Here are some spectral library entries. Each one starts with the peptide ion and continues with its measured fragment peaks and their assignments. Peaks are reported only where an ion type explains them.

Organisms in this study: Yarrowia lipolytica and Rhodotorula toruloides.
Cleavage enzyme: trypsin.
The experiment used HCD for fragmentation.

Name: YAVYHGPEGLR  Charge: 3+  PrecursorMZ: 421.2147
110.071;19 immonium H
136.075;100 immonium Y
175.118;9 y1
195.087;4 internal HG
207.112;30 a2
235.108;11 b2
273.134;5 internal YH-28
301.129;13 internal YH
345.223;5 y3
374.199;2 y7-18(2+)
383.204;59 y7(2+)
400.197;10 internal VYH
464.734;22 y8(2+)
471.236;4 internal AVYH
474.269;4 y4
514.269;20 y9(2+)
549.788;38 y10(2+)
571.320;19 y5
611.312;3 y6-17
628.341;68 y6
765.399;22 y7
928.464;6 y8
Confidence in the match: 99%

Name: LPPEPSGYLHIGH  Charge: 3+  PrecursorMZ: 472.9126
110.071;11 immonium H
136.075;13 immonium Y
156.076;7 y1
183.148;24 a2
211.143;15 b2
435.219;100 y12(3+)
463.242;11 y4
490.750;54 y9(2+)
576.324;6 y5
603.799;34 y11(2+)
652.325;17 y12(2+)
796.409;6 y7
883.439;7 y8
980.493;48 y9
Confidence in the match: 99%

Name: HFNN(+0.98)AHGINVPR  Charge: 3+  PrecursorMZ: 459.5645
110.070;100 immonium H
175.117;7 y1
255.145;16 y2-17
257.138;21 a2
272.172;23 y2
285.133;24 b2
361.653;35 b6(2+)
381.161;7 b3-18
390.163;34 b7(2+)
396.726;43 y7(2+)
432.245;28 y8(2+)
453.560;12 parent-18(3+)
485.282;35 y4
489.756;12 y9(2+)
503.727;12 b9(2+)
514.204;20 b4
538.266;9 y10-17(2+)
546.780;23 y10(2+)
557.245;9 a5
585.240;40 b5
598.366;18 y5
620.314;45 y11(2+)
655.387;97 y6
792.444;15 y7
Confidence in the match: 90%
Other possibilities: HFN(+0.98)NAHGINVPR (confidence 10%)

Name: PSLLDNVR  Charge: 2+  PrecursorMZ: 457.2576
157.096;20 a2
167.080;11 b2-18
173.127;2 internal SL-28
175.118;6 y1
185.091;27 b2
201.122;1 internal SL
274.186;2 y2
280.164;13 b3-18
298.175;12 b3
383.264;2 a4
388.229;16 y3
411.258;2 b4
448.252;3 parent-18(2+)
486.230;1 y4-17
503.256;25 y4
526.284;3 b5
616.339;48 y5
729.423;57 y6
798.445;5 y7-18
799.427;1 y7-17
816.454;100 y7
Confidence in the match: 99%